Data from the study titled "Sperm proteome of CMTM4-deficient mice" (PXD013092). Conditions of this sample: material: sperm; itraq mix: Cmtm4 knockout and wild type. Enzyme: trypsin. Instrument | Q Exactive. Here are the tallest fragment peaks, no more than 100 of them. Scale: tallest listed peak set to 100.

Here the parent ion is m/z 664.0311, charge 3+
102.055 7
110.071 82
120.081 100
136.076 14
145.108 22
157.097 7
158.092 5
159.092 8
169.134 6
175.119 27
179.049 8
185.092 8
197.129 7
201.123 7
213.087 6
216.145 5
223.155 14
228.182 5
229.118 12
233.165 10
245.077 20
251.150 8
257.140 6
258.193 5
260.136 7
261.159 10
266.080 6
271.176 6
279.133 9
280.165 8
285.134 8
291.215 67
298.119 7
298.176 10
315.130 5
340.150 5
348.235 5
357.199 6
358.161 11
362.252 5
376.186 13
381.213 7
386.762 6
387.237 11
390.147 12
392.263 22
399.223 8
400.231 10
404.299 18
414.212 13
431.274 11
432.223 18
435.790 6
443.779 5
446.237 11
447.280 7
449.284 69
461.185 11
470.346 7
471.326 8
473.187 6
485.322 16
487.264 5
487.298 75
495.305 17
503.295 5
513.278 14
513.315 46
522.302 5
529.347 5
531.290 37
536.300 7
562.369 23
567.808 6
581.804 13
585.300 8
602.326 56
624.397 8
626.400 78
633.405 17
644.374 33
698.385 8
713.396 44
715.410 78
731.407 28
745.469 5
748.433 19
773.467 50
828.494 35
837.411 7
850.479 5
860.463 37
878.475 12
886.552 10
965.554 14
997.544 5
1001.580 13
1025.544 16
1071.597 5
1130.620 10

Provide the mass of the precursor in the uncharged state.
1989.071 Da, i.e. (m/z − 1.00728) × 3.

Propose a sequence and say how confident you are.
1) [iTRAQ4plex]-DATVLSFFHILN[Deamidated]GAALR, high, 99%

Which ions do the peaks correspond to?
110.071	immonium H
120.081	immonium F
145.108	intact tag
158.092	y1-NH3
175.119	y1
201.123	int(TV)
223.155	int(HI-CO)
229.118	int(LN[Deamidated])
251.150	int(HI)
257.140	int(FH-CO)
260.136	b1
271.176	y2-NH3
285.134	int(FH)
315.130	int(N[Deamidated]GAA)
399.223	int(ILN[Deamidated]G)
414.212	b3-H2O
432.223	b3
487.298	y5
503.295	a4
513.278	b4-H2O
531.290	b4
581.804	b9 2+
585.300	y6-NH3
602.326	y6
644.374	b5
698.385	y7-NH3
713.396	b6-H2O
715.410	y7
731.407	b6
828.494	y8
850.479	a7
860.463	b7-H2O
878.475	b7
965.554	y9
997.544	a8
1025.544	b8

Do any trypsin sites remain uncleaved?
Count: 0.

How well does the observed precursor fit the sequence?
The calculated m/z equals 664.0341; accordingly, the error equals -4.6 ppm.

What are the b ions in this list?
b1, b3, b4, b5, b6, b7, b8 and b9.